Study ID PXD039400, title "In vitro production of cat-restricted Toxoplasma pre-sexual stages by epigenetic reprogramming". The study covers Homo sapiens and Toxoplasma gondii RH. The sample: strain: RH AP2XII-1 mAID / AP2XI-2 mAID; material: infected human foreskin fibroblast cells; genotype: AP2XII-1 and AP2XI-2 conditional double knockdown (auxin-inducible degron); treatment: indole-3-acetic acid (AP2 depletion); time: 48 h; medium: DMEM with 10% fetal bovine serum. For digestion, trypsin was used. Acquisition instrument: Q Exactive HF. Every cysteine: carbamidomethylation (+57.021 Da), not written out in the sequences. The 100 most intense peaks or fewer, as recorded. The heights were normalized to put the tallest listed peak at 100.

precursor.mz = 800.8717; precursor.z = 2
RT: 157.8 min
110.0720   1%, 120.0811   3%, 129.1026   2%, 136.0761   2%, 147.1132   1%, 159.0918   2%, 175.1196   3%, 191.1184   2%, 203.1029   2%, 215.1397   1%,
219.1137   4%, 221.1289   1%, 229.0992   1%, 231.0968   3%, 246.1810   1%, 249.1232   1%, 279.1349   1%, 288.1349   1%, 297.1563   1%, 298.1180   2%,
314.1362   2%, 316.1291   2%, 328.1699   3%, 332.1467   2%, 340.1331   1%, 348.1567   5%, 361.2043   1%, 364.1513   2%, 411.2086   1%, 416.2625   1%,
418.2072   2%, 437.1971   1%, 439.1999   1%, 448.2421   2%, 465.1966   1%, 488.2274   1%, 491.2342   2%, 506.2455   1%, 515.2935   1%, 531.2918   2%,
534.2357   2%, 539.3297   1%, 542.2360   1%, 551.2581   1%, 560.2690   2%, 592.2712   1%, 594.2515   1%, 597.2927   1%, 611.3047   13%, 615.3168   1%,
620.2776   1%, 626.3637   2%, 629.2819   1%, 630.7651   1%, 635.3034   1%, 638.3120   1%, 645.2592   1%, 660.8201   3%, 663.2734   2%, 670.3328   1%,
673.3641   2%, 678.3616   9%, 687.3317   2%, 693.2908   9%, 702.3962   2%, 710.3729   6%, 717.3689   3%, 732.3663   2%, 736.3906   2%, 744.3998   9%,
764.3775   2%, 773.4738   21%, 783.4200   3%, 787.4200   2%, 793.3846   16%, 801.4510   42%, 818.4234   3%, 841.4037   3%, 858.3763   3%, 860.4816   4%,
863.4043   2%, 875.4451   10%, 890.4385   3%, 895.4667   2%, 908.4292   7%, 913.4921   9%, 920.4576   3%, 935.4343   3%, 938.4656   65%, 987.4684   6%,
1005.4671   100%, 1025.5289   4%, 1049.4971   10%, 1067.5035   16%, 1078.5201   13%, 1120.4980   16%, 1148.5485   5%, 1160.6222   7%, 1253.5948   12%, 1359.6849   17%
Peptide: FAEWEPMVYSDVK
Conf.: near certain, 99%
Modifications: none
Formula: C75H105N15O22S
Theoretical neutral mass: 1599.7279 Da
Share of listed intensity explained: 31%
Backbone bonds with an ion: 11 of 12
Source protein: Activator of 90 kDa heat shock protein ATPase homolog 1 (BN1205_103740, B9PP15)
Position in protein: 73-85
Organism: Toxoplasma gondii
Observed mass: 1599.729 Da
Residues the ladder does not order: F1-A2
Fragment matches:
- 938.4656: y8
- 1067.5035: y9
- 611.3047: y5
- 1253.5948: y10
- 1049.4971: y9-H2O
- 693.2908: internal-PMVYSD
- 710.3729: y6
- 348.1567: b3
- 219.1137: b2
- 841.4037: y7
- 920.4576: y8-H2O
- 120.0811: Imm-F
- 328.1699: internal-PMV
- 191.1184: a2
- 448.2421: y4
- 534.2357: b4
- 136.0761: Imm-Y
- 129.1026: y1-H2O
- 491.2342: internal-PMVY
- 159.0918: Imm-W
- 663.2734: b5
- 246.1810: y2
- 147.1132: y1
- 465.1966: internal-VYSD
- 645.2592: b5-H2O
- 361.2043: y3
Looks chimeric with: TETFDPDDFLGGER/2 at m/z 799.86, with y1 175.1196, b2 231.0968, b3 332.1467, y4 418.2072, y5 531.2918, y6 678.3616, y7 793.3846, y9 1005.4671, y10 1120.4980